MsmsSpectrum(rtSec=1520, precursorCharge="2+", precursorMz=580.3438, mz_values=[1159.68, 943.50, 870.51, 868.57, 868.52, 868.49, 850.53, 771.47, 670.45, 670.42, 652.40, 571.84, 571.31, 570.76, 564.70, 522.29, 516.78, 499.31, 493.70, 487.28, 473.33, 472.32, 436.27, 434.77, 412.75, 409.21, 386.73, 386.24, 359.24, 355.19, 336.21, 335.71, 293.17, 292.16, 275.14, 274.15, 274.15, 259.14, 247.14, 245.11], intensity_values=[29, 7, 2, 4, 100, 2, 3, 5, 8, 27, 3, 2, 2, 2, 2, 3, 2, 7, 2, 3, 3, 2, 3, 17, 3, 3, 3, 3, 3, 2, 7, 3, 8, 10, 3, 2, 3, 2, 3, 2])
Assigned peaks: 359.24 -> y3, 472.32 -> y4, 670.42 -> y6, 335.71 -> y6^2, 771.47 -> y7, 386.24 -> y7^2, 868.52 -> y8, 434.77 -> y8^2, 292.16 -> b2, 652.40 -> y6-H2O, 850.53 -> y8-H2O, 274.15 -> b2-H2O, 275.14 -> b2-NH3, 1159.68 -> p
Call: YKPTPTLAIR
Assignment confidence: confident
Mods: none | Mass error: -2.6 ppm | Cleavages seen: 5 of 9 | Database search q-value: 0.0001 | Observed mass: 1158.673 Da | Peptide ends: one end was not made by the enzyme

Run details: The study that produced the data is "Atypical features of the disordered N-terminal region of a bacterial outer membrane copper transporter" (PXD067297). This one is from Caulobacter vibrioides NA1000. Proteolytic enzyme: trypsin. Instrument for these spectra: timsTOF Pro.